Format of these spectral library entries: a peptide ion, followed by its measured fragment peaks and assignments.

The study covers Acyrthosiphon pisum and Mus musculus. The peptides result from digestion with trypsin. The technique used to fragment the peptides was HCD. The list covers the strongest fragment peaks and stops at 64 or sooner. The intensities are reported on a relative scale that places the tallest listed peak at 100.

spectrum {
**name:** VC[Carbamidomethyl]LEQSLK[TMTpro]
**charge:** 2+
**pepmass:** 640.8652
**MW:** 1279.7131
110.071 / 5.9%
115.021 / 5.1%
117.102 / 8.0%
120.081 / 1.4%
123.989 / 1.8%
136.076 / 5.4%
143.118 / 1.9%
144.048 / 1.2%
160.043 / 9.1%
166.999 / 2.0%
167.020 / 1.3%
175.119 / 3.1%
176.020 / 3.8%
178.053 / 100.0%
180.049 / 1.6%
183.113 / 1.2%
187.025 / 2.3%
192.015 / 2.0%
194.031 / 1.2%
210.025 / 38.1%
212.021 / 2.0%
212.041 / 1.6%
215.139 / 2.3%
219.051 / 2.9%
230.170 / 4.2%
232.112 / 4.1% a2
240.098 / 1.3%
243.080 / 3.8%
243.134 / 2.6%
246.127 / 6.6%
260.041 / 1.5%
260.107 / 21.0% b2
262.057 / 4.4%
274.122 / 4.2%
276.018 / 1.5%
282.181 / 5.0%
294.029 / 2.3%
305.215 / 3.7% intact tag
373.191 / 5.5% b3
381.246 / 1.7% y4-H2O++
388.288 / 2.5%
398.059 / 1.7%
403.165 / 4.3% internal C[Carbamidomethyl]LE
404.283 / 1.7%
451.320 / 31.0% y1
491.315 / 1.3%
502.233 / 1.5% b4
562.353 / 5.0%
564.404 / 14.3% y2
633.426 / 1.8% y3-H2O
651.437 / 20.9% y3
661.421 / 3.4%
722.474 / 1.4%
761.484 / 2.6% y4-H2O
762.469 / 7.0% y4-NH3
779.495 / 9.7% y4
832.485 / 1.3%
873.501 / 1.9%
882.423 / 1.1%
890.527 / 3.3% y5-H2O
903.523 / 1.9%
908.538 / 8.1% y5
960.544 / 1.4%
1021.622 / 4.6% y6
}
How sure: 99%

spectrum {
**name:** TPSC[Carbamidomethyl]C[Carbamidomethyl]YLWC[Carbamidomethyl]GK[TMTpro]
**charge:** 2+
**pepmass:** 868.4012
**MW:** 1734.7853
110.071 / 8.9%
136.076 / 6.7% Y immonium
159.092 / 4.5% W immonium
171.113 / 19.4% a2
175.119 / 5.2%
178.053 / 13.6%
178.064 / 4.1%
185.092 / 4.1% internal PS
187.071 / 6.6%
199.108 / 18.1% b2
210.026 / 9.1%
230.170 / 15.6%
248.070 / 5.0% internal SC[Carbamidomethyl]
268.129 / 7.6% b3-H2O
286.140 / 6.6% b3
296.106 / 5.4% internal C[Carbamidomethyl]Y-CO
305.215 / 9.0% intact tag
316.114 / 4.2%
317.092 / 5.9%
321.069 / 9.7% internal C[Carbamidomethyl]C[Carbamidomethyl]
324.101 / 6.0% internal C[Carbamidomethyl]Y
327.112 / 11.6% internal PSC[Carbamidomethyl]-H2O
345.123 / 9.2% internal PSC[Carbamidomethyl]
388.288 / 6.3%
393.123 / 4.9%
408.101 / 6.3% internal SC[Carbamidomethyl]C[Carbamidomethyl]
414.145 / 6.9%
418.176 / 4.8% a4
428.160 / 5.6% b4-H2O
437.186 / 6.4% internal C[Carbamidomethyl]YL
446.171 / 9.0% b4
451.320 / 22.1% y1
463.197 / 6.5%
477.159 / 6.0%
480.155 / 5.4%
484.132 / 12.5% internal C[Carbamidomethyl]C[Carbamidomethyl]Y
505.154 / 10.6% internal PSC[Carbamidomethyl]C[Carbamidomethyl]
508.342 / 57.0% y2
515.192 / 8.3%
577.208 / 4.6%
578.207 / 5.4% a5
596.820 / 4.3%
597.216 / 4.1% internal C[Carbamidomethyl]C[Carbamidomethyl]YL
606.202 / 8.7% b5
640.222 / 9.5%
668.217 / 10.4% internal PSC[Carbamidomethyl]C[Carbamidomethyl]Y
668.372 / 100.0% y3
678.256 / 5.5%
741.270 / 15.3% a6
751.254 / 10.4% b6-H2O
753.306 / 6.3%
769.265 / 9.3% b6
781.301 / 8.9% internal PSC[Carbamidomethyl]C[Carbamidomethyl]YL
854.354 / 7.0% a7
854.452 / 95.9% y4
864.338 / 7.8% b7-H2O
882.349 / 6.0% b7
967.536 / 40.5% y5
995.480 / 6.9%
1130.600 / 16.8% y6
1222.610 / 4.7%
1290.630 / 9.5% y7
1321.733 / 4.6%
1537.690 / 6.0% y9
}
How sure: 99%